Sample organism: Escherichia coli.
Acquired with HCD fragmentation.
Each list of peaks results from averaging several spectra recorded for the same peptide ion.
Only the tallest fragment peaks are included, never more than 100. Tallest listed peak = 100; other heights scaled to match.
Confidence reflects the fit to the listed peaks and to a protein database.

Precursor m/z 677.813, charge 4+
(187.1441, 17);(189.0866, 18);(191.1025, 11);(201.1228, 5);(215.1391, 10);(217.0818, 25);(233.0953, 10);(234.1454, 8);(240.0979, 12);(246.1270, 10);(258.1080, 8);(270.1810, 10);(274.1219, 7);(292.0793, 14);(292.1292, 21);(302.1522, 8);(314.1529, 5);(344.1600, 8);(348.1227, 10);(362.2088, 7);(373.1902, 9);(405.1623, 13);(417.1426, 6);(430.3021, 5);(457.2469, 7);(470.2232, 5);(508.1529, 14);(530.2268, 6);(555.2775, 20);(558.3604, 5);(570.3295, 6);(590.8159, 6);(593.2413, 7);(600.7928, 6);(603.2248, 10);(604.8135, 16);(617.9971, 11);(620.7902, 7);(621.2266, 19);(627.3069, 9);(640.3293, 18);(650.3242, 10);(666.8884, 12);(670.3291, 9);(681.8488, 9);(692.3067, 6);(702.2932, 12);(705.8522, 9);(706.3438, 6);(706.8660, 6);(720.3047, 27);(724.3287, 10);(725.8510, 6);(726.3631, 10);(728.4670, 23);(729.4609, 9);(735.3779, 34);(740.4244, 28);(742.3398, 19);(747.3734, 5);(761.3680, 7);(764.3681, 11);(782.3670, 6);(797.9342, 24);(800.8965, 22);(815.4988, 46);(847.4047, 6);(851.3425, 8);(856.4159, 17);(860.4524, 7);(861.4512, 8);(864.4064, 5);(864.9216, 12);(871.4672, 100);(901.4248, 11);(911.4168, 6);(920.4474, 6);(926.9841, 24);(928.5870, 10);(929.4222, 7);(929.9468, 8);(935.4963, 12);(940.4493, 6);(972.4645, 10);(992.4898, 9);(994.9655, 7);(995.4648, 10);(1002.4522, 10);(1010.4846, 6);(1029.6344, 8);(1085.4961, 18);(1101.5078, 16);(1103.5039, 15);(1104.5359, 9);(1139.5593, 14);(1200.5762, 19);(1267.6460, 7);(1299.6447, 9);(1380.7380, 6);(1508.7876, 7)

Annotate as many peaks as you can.
| m/z | ion |
|---|---|
| 191.1025 | y2 |
| 627.3069 | y6 |
| 764.3681 | y7 |
| 901.4248 | y8 |
| 972.4645 | y9 |
| 1101.5078 | y10 |
| 1200.5762 | y11 |
| 600.7928 | y11(2+) |
| 1299.6447 | y12 |
| 650.3242 | y12(2+) |
| 706.8660 | y13(2+) |
| 735.3779 | y14(2+) |
| 800.8965 | y15(2+) |
| 864.9216 | y16(2+) |
| 994.9655 | y18(2+) |
| 217.0818 | b2 |
| 348.1227 | b3 |
| 508.1529 | b4 |
| 720.3047 | b6 |
| 851.3425 | b7 |
| 856.4159 | y16-NH3(2+) |
| 920.4474 | y17-H2O(2+) |
| 603.2248 | b5-H2O |
| 702.2932 | b6-H2O |
| 189.0866 | a2 |
| 692.3067 | a6 |
| 270.1810 | GLV internal |
| 302.1522 | MGL internal |
| 373.1902 | C(+57.02)LV internal |
| 405.1623 | MC(+57.02)L internal |
| 995.4648 | y18(2+) iso1 |

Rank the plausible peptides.
* SEMC(+57.02)LVMEQMGLVVEAHHHEVATA (99%)

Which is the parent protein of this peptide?
Glutamine synthetase (glnA, P0A9C5), residues 194 to 217.

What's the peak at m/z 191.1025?
m/z: 191.1025 | Ion: y2 | Description: the last 2 residues (TA), charge 1+